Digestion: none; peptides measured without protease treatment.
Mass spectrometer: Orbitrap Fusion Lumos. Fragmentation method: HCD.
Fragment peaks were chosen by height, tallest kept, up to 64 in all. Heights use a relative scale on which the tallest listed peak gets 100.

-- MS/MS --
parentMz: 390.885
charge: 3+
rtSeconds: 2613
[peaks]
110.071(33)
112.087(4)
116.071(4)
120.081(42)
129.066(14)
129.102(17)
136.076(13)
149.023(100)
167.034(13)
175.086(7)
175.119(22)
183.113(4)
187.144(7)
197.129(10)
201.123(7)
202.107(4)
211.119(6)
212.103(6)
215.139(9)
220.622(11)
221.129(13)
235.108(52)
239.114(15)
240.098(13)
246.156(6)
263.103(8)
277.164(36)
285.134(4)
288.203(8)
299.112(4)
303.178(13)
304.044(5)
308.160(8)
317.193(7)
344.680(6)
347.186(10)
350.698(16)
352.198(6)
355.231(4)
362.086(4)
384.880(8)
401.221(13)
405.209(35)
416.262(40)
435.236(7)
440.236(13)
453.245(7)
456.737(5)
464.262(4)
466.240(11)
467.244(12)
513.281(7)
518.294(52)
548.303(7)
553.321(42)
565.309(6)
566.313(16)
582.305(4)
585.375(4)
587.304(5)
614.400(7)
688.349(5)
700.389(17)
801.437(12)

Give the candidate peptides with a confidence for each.
QQLTFHQRI
Confidence in the match: 0.99

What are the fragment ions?
y2 = 288.20, y3 = 416.26, y4 = 553.32, y4^2+ = 277.16, y5 = 700.39, y5^2+ = 350.70, y6 = 801.44, y6^2+ = 401.22, y8-17^2+ = 513.28, b2-18 = 239.11, b2-17 = 240.10, b3-18 = 352.20, b4-18 = 453.25, p-18^3+ = 384.88, imm. H = 110.07, imm. R-17 = 112.09, imm. F = 120.08

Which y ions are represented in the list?
y2, y3, y4, y5 and y6.

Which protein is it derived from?
Zinc finger protein 30 homolog (ZFP30, Q9Y2G7), residues 171 to 179.